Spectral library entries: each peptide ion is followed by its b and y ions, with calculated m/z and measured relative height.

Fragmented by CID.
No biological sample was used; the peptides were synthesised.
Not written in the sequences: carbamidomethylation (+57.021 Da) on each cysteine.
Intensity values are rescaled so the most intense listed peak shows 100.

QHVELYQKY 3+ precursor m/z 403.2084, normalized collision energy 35
182.081 47 y1
183.100 6 b3^2
219.621 6 y3^2
247.622 11 b4^2
266.125 3 b2
301.153 60 y4^2
304.164 34 b5^2
310.176 11 y2
357.695 43 y5^2
365.193 6 b3
385.695 63 b6^2
422.216 9 y6^2
438.235 100 y3
449.725 7 b7^2
471.750 6 y7^2
494.236 49 b4
513.772 13 b8^2
601.298 77 y4
607.320 61 b5
714.382 10 y5
770.383 3 b6
898.442 3 b7

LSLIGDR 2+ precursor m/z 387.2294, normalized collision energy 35
175.119 6 y1
201.123 45 b2
287.171 29 y5^2
290.146 3 y2
314.207 17 b3
330.687 2 y6^2
347.167 92 y3
427.292 41 b4
460.251 68 y4
484.313 1 b5
573.336 100 y5
599.340 4 b6
660.367 17 y6

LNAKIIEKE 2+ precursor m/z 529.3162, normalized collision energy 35
214.137 5 b4^2
228.134 32 b2
276.155 29 y2
299.171 17 b3
316.187 1 y5^2
327.221 2 b6^2
380.234 4 y6^2
391.742 7 b7^2
405.198 22 y3
415.753 20 y7^2
427.266 16 b4
455.790 53 b8^2
472.774 75 y8^2
518.282 26 y4
540.350 27 b5
631.366 46 y5
653.434 53 b6
759.461 32 y6
782.477 100 b7
830.498 65 y7
910.572 30 b8
944.541 9 y8

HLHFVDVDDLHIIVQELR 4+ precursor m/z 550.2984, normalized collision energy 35
175.119 2 y1
251.150 15 b2
268.142 10 b4^2
288.203 20 y2
317.677 15 b5^2
375.190 27 b6^2
388.209 9 b3
417.246 6 y3
424.724 14 b7^2
435.774 2 y7^2
443.551 55 b11^3
481.246 41 b12^3
482.238 16 b8^2
483.940 3 y12^3
504.303 8 y8^2
518.940 12 b13^3
522.282 6 y13^3
535.278 15 b4
539.751 54 b9^2
545.304 8 y4
560.846 46 y9^2
594.649 5 b15^3
596.293 8 b10^2
604.328 3 y15^3
618.359 5 y10^2
634.346 6 b5
637.664 3 b16^3
644.373 22 y5
650.014 2 y16^3
664.823 19 b11^2
675.872 19 y11^2
687.709 5 y17^3
721.365 8 b12^2
725.407 18 y12^2
749.373 5 b6
757.457 36 y6
777.907 6 b13^2
782.920 100 y13^2
827.441 9 b14^2
832.454 12 y14^2
870.541 20 y7
891.470 6 b15^2
905.989 2 y15^2
1007.600 2 y8
1078.495 2 b9
1191.579 1 b10

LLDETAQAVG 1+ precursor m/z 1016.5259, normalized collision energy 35
643.330 3 b6
771.388 9 b7
842.425 33 b8
941.494 100 b9

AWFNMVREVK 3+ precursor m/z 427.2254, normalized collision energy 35
246.181 2 y2
258.124 15 b2
438.242 3 y7^2
511.776 100 y8^2
517.747 2 b8^2
604.816 7 y9^2

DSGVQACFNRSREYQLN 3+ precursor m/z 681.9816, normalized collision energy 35
246.145 3 y2
260.088 2 b3
359.156 6 b4
374.203 1 y3
487.215 2 b5
533.275 1 y8^2
558.252 2 b6
568.251 2 b10^2
590.297 2 y9^2
663.831 4 y10^2
689.818 1 b12^2
743.846 6 y11^2
754.339 3 b13^2
779.365 19 y12^2
835.871 16 b14^2
843.394 57 y13^2
892.928 4 y14^2
899.900 56 b15^2
921.439 20 y15^2
956.442 100 b16^2